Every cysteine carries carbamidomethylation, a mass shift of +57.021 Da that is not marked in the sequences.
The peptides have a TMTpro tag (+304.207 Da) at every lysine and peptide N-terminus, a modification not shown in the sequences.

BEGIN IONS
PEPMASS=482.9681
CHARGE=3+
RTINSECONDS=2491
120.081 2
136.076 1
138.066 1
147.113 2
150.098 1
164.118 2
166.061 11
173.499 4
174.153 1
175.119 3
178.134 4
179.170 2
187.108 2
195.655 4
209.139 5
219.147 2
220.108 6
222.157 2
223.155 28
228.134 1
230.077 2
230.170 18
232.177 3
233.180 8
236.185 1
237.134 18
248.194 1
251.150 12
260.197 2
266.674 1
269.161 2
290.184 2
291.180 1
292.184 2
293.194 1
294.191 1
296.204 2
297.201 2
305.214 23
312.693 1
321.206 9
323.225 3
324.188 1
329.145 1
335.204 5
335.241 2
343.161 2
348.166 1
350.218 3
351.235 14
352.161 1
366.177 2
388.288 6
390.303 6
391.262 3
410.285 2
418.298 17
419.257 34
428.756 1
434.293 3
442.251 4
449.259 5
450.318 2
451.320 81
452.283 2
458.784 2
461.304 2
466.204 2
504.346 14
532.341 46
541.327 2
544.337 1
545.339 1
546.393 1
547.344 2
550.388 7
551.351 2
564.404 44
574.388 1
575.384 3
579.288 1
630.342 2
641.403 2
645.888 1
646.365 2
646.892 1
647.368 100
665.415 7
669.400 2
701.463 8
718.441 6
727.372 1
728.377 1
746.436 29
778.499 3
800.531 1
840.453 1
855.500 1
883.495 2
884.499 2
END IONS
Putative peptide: DNIVHLK [0.80]
Neutral mass: 1445.882 Da
Peak assignments: 647.368 [b3]; 451.320 [y1]; 564.404 [y2]; 746.436 [b4]; 223.155 [int(HL-CO)]; 305.214 [tag ion]; 237.134 [int(VH)]; 351.235 [y3^2]; 251.150 [int(HL)]; 701.463 [y3]; 718.441 [a4]; 209.139 [int(VH-CO)]; 442.251 [b5^2]; 350.218 [int(IVH)]; 434.293 [y1-NH3]; 630.342 [b3-NH3]; 883.495 [b5]; 228.134 [int(NI)]; 855.500 [a5]; 546.393 [y2-H2O]; 800.531 [y4]

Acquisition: The origin of the sample is Rattus norvegicus. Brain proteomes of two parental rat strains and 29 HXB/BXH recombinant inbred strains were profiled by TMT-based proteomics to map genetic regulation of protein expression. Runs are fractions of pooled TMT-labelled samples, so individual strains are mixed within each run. Sample conditions: material: whole brain. The protein sample was treated with trypsin for digestion. The instrument in this experiment was Orbitrap Fusion; ions were fragmented by HCD.